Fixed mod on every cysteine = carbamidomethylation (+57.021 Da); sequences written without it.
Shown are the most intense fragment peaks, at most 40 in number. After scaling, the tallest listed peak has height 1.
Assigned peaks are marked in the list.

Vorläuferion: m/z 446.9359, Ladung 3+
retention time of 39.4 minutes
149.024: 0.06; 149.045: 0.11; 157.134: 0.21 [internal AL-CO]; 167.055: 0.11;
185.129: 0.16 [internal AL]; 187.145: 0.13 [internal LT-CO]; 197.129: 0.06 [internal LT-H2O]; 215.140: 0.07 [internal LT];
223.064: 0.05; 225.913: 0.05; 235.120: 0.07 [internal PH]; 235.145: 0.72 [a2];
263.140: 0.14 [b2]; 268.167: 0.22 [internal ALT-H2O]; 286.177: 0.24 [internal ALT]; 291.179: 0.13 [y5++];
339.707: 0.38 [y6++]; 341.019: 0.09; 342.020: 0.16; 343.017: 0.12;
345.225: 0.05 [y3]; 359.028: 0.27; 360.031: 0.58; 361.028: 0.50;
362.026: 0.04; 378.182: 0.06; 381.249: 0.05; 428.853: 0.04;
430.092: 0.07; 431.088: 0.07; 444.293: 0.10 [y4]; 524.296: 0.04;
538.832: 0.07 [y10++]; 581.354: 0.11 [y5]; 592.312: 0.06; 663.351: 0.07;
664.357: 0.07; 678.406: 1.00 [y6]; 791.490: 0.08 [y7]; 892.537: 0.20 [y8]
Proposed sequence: YVALTLPHVLGR
Reliability: firm
Other possibilities: none
Modifications: none | Formula: C63H103N17O15 | Explained intensity: 60% | Bond coverage: 7 of 11 | Observed mass: 1337.786 Da

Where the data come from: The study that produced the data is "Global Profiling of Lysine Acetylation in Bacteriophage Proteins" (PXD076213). The protein sample was treated with trypsin for digestion. The peptide ions were fragmented by HCD; the mass spectrometer was Q Exactive HF.